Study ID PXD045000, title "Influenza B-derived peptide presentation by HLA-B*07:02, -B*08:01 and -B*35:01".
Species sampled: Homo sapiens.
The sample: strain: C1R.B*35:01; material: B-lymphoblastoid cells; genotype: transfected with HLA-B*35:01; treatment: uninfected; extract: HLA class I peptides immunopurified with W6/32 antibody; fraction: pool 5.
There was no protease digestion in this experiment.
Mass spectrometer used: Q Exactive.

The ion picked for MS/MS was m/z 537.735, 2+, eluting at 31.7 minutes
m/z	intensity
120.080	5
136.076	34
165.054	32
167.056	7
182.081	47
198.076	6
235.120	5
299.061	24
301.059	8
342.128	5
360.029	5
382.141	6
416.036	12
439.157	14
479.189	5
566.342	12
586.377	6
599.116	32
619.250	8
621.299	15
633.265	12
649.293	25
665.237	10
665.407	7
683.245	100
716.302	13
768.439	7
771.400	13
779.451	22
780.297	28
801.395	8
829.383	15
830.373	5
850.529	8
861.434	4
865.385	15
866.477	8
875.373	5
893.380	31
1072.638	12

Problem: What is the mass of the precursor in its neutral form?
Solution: With 1.00728 as the proton mass, (m/z − 1.00728) × 2 = 1073.455 Da.

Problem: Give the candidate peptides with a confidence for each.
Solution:
#1 M[Oxidation]PHEDGPLY	high, 99%

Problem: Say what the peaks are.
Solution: 683.245 = b6, 182.081 = y1, 136.076 = imm. Y, 893.380 = b8, 780.297 = b7, 865.385 = a8, 829.383 = b8-CH4SO, 439.157 = int(HEDG), 716.302 = b7-CH4SO, 633.265 = int(PHEDGP), 665.237 = b6-H2O, 619.250 = b6-CH4SO, 875.373 = b8-H2O, 235.120 = int(PH), 342.128 = b6²⁺, 830.373 = y7, 479.189 = int(PHED)

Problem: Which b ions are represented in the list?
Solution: b6, b7 and b8.

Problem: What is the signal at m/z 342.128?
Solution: Identity of m/z 342.128: b6²⁺ - the first 6 residues (MPHEDG), charge 2+.

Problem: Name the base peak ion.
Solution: mz=683.245; ion=b6; description=the first 6 residues (MPHEDG), charge 1+